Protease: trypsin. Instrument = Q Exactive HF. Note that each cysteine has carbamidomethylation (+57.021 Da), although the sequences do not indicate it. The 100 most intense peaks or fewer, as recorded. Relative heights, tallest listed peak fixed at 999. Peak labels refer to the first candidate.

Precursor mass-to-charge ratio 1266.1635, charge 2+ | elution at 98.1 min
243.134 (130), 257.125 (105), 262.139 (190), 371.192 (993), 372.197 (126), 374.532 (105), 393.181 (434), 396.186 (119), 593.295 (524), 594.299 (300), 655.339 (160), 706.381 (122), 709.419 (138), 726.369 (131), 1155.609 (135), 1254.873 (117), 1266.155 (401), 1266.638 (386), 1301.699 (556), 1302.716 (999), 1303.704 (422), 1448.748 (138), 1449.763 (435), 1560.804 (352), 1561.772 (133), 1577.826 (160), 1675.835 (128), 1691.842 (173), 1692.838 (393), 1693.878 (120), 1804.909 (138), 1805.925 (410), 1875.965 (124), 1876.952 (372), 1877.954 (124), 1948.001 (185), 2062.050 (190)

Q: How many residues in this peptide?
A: Residues: 22.

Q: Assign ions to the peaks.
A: 1302.716 = y11 | 371.192 = b3 | 593.295 = y5 | 1449.763 = y12 | 393.181 = y3 | 1805.925 = y15 | 1266.155 = prec²⁺ | 1692.838 = y14 | 1876.952 = y16 | 1560.804 = y13-NH3 | 594.299 = y5 M+1 | 2062.050 = y18 | 262.139 = y2 | 1948.001 = y17 | 1577.826 = y13 | 655.339 = b6 | 726.369 = b7 | 243.134 = b2 | 1675.835 = y14-NH3 | 372.197 = b3 M+1 | 1877.954 = y16 M+1 | 706.381 = y6 | 257.125 = int NAA

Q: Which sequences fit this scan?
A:
#1 IEQVNAALDQFPLKEQ(+0.98)ISLMDK - 85%
#2 other - 15%

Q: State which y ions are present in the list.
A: y2, y3, y5, y6, y11, y12, y13, y14, y15, y16, y17 and y18.